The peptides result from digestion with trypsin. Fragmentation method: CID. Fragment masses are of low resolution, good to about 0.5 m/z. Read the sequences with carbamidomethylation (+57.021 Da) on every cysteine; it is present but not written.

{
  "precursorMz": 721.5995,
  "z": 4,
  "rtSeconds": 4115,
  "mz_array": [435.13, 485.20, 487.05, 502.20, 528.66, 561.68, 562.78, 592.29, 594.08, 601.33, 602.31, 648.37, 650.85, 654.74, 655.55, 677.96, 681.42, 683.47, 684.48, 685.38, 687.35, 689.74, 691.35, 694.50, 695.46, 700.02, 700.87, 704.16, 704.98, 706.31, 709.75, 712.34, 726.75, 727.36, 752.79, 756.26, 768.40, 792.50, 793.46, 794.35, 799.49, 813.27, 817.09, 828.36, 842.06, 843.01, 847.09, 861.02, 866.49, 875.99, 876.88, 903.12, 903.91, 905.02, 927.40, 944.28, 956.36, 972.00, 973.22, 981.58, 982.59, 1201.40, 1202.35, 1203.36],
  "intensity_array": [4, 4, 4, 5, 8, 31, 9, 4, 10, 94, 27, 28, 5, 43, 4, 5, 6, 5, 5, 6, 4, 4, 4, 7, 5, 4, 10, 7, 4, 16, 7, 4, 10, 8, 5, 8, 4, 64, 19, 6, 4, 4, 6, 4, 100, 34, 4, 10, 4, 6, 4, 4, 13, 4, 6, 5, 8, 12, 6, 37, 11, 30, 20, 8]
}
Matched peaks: 435.13 (y3) | 813.27 (y6) | 1201.40 (y9) | 601.33 (y9^2) | 756.26 (b6) | 981.58 (b8) | 726.75 (b13^2) | 792.50 (b14^2) | 528.66 (b14^3) | 842.06 (b15^2) | 561.68 (b15^3) | 594.08 (b16^3) | 861.02 (b22^3) | 903.91 (b23^3) | 866.49 (b7-H2O) | 982.59 (b8+i) | 1202.35 (y9+i)
Best match: LDREEIKPVMALGMVPMCSYQMER (almost certain, 99%)
Formula: C122H203N33O37S5
Explained intensity: 54%
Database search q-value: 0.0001
Stretches of unproven order: L1-I6, K7-P8, V9-G13, M17-C18, S19-Q21